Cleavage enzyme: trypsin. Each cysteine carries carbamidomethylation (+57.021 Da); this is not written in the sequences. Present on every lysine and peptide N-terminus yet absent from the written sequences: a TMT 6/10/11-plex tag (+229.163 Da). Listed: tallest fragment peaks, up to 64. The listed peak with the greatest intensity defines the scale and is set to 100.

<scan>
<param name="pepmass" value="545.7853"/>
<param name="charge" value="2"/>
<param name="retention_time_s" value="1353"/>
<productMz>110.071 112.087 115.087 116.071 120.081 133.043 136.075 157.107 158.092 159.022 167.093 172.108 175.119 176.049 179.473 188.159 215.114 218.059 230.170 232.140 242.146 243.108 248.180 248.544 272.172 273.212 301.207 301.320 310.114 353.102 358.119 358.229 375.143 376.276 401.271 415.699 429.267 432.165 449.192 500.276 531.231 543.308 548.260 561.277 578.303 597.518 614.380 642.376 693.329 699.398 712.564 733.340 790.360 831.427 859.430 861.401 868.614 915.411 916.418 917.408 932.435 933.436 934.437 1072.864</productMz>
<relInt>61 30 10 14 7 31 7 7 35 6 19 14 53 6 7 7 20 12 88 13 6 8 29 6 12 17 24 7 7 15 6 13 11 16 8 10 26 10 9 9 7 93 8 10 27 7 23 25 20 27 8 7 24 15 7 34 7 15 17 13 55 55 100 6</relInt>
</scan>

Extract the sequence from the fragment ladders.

Precursor at m/z 545.7853 and 2+, hence neutral mass 1089.556 Da.

y ladder, read from the C-terminal end, beginning with water plus a proton (19.018):
y1 175.119: +156.101 = R
y2 232.140: +57.021 = G
y4 449.192: +217.052 = a gap that fits C(+57.02) + G (order open)
y5 548.260: +99.068 = V
y7 733.340: +185.080 = a gap that fits A + N, or G + Q (order open)
y8 790.360: +57.020 = G
From the final y ion to the full peptide (MH+): 300.20 = A with the terminal +229.16

b series read N-terminus first; origin at a proton (1.007):
b1 301.207: +300.200 = A with the terminal +229.16
b2 358.229: +57.022 = G
b3 429.267: +71.038 = A
b4 543.308: +114.041 = N
b5 642.376: +99.068 = V
b6 699.398: +57.022 = G
b7 859.430: +160.032 = C(+57.02)
Last b ion to whole peptide (MH+, less water): 213.12 = a gap that fits G + R, or N + V (order open)

The peptide in the match is AGANVGCGR, at 1089.555 Da by calculation.

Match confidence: 99%
Peak identities: y1 (175.12) | y2 (232.14) | y4 (449.19) | y5 (548.26) | y7 (733.34) | y8 (790.36) | b1 (301.21) | b2 (358.23) | b3 (429.27) | b4 (543.31) | b5 (642.38) | b6 (699.40) | b7 (859.43) | y1-H2O (157.11) | y1-NH3 (158.09) | y2-NH3 (215.11) | y3-NH3 (375.14) | y4-NH3 (432.17) | y5-NH3 (531.23) | a1 (273.21) | a3 (401.27) | a5 (614.38) | int GAN (243.11) | immonium R-NH3 (112.09) | immonium C(cam) (133.04) | tag ion (230.17)